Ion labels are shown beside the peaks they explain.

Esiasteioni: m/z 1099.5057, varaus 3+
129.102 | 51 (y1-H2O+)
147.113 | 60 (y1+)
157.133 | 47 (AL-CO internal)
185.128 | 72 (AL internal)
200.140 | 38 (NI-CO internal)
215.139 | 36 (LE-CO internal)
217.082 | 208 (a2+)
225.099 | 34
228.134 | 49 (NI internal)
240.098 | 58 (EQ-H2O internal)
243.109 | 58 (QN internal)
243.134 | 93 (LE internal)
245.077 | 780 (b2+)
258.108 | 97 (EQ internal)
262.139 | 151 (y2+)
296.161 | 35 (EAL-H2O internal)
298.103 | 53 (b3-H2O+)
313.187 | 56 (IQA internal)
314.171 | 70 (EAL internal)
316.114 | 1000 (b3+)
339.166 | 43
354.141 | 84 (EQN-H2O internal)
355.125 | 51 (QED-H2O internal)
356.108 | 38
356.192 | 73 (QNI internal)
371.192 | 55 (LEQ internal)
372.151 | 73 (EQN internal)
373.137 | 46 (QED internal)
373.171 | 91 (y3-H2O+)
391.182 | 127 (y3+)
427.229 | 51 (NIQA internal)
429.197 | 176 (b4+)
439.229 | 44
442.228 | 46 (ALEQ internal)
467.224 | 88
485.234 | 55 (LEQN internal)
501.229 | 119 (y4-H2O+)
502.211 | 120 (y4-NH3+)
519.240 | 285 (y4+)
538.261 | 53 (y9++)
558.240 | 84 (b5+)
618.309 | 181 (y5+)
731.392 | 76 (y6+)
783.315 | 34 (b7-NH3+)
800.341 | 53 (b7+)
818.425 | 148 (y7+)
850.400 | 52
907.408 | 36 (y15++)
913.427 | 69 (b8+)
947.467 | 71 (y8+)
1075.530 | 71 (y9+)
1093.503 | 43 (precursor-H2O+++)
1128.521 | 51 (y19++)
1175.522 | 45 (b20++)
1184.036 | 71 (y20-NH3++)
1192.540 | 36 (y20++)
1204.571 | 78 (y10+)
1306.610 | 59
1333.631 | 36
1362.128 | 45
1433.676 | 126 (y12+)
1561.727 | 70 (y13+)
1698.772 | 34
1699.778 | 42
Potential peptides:
1. DEALEQNIQALEEN(+0.98)HQTQEQESLVQEDK, 0.45
2. DEALEQNIQALEENHQ(+0.98)TQEQESLVQEDK, 0.45
Source protein: Microtubule-associated protein 1A (MAP1A, P78559)
Organism: Homo sapiens
Observed mass: 3295.495 Da

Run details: Derived from Homo sapiens. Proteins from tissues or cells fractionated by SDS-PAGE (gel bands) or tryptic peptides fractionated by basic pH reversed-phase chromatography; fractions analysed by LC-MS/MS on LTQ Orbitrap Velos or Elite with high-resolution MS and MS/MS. Sample conditions: clinical group: histologically normal; time: adult; material: frontal cortex; extract: basic reversed-phase peptide fractionation; method: basic reversed-phase fractionation, LTQ Orbitrap Elite; fraction: 13. Proteolysis: trypsin. Fragmented by HCD.